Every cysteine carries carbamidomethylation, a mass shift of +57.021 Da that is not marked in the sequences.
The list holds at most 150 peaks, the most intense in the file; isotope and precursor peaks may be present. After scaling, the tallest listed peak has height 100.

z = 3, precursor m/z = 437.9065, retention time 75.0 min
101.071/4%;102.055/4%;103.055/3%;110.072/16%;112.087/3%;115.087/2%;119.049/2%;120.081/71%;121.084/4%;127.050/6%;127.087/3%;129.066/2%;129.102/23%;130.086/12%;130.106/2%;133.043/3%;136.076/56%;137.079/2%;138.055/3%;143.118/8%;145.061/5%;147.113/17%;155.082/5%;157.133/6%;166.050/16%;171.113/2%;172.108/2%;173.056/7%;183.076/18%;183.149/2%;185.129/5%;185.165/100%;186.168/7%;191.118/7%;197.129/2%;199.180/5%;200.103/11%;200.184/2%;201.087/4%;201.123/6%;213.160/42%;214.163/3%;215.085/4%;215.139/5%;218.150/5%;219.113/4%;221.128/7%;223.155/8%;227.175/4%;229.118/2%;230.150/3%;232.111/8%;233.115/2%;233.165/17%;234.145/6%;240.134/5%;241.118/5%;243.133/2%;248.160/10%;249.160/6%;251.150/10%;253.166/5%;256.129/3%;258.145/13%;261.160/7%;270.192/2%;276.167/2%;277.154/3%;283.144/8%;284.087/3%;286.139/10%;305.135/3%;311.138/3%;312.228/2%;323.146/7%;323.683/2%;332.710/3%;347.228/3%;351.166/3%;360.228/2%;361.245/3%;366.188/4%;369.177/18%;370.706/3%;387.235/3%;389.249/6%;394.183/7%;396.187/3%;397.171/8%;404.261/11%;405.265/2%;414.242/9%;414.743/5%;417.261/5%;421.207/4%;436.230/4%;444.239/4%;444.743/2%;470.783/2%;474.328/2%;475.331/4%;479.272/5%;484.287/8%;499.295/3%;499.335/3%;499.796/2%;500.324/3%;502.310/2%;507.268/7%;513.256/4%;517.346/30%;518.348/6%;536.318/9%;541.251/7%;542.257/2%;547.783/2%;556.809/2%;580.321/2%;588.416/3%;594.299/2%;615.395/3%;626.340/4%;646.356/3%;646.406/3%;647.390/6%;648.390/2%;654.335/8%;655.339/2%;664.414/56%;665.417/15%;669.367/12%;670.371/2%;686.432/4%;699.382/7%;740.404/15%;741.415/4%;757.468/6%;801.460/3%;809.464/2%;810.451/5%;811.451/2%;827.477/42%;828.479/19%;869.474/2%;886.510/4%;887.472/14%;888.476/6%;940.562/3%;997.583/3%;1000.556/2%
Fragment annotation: {"147.11": "y1", "248.16": "y2", "404.26": "y3", "517.35": "y4", "664.41": "y5", "332.71": "y5^2+", "827.48": "y6", "414.24": "y6^2+", "940.56": "y7", "470.78": "y7^2+", "997.58": "y8", "499.30": "y8^2+", "556.81": "y9^2+", "200.10": "b2", "129.10": "y1-H2O", "130.09": "y1-NH3", "230.15": "y2-H2O", "387.24": "y3-NH3", "499.34": "y4-H2O", "500.32": "y4-NH3", "646.41": "y5-H2O", "647.39": "y5-NH3", "809.46": "y6-H2O", "810.45": "y6-NH3", "183.08": "b2-NH3", "172.11": "a2", "286.14": "int. DGL", "417.26": "int. FLR", "580.32": "int. YFLR", "101.07": "immonium Q", "112.09": "immonium R-NH3", "120.08": "immonium F", "136.08": "immonium Y", "121.08": "immonium F M+1", "130.11": "y1-H2O M+1", "137.08": "immonium Y M+1", "405.27": "y3 M+1", "414.74": "y6^2+ M+1", "499.80": "y8^2+ M+1", "518.35": "y4 M+1", "648.39": "y5-NH3 M+1", "665.42": "y5 M+1", "811.45": "y6-NH3 M+1", "828.48": "y6 M+1"}
Best match: AQDGLYFLRTK
Estimated confidence: almost certain, 99%
Could also be: none in contention
PTMs: none | Molecular formula: C60H94N16O17 | Theoretical neutral mass: 1310.6983 Da | Precursor error: -0.5 ppm | Backbone bonds with an ion: 9 of 10 | Source protein: Intelectin-1a (Itln1, O88310) | Location: 51-61 | Species: Mus musculus | Measured neutral mass: 1310.698 Da | Order taken from the database: A1-Q2

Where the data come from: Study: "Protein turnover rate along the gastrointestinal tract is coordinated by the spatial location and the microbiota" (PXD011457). The sample analysed here came from Mus musculus. Sample conditions: fraction: SAX fraction pH 11. Proteins were digested with trypsin. Precursor fragmentation: HCD.